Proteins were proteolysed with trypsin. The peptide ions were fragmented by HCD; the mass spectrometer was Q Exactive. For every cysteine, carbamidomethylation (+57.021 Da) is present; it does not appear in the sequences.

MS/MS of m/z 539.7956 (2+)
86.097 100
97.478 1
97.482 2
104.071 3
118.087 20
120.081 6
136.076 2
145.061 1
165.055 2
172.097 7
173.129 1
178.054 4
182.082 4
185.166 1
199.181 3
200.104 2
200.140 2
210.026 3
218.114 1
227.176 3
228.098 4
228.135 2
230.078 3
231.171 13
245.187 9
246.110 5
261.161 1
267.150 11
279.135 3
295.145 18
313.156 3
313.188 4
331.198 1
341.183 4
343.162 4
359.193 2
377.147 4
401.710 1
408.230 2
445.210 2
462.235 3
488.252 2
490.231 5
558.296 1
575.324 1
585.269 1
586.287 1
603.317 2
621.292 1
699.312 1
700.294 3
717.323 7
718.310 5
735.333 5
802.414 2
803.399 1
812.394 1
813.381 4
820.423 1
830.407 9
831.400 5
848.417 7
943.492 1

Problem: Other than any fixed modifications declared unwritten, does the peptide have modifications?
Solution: No modifications to list.

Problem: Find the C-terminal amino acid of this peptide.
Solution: The residue is leucine or isoleucine (L/I).

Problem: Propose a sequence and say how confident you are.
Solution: SGTIFDNVLI (99%)

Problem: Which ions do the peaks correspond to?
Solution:
  86.097 imm(L/I)
  120.081 imm(F)
  145.061 b2+
  218.114 a3+
  227.176 y2-H2O+
  228.098 b3-H2O+
  230.078 int DN
  245.187 y2+
  246.110 b3+
  261.161 int IF
  331.198 a4+
  341.183 b4-H2O+
  359.193 b4+
  377.147 int FDN
  488.252 b5-H2O+
  490.231 int IFDN
  621.292 b6+
  717.323 b7-H2O+
  718.310 b7-NH3+
  735.333 b7+

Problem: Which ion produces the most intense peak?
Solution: Ion imm(L/I) is the peak at m/z 86.097: the immonium ion of leucine or isoleucine.

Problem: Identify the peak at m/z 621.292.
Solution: The ion b6+ accounts for m/z 621.292: the first 6 residues (SGTIFD), charge 1+.

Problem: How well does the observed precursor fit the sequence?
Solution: Calculated m/z: 539.7926; error: +5.6 ppm.

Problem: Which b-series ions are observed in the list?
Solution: b2, b3, b4, b6 and b7.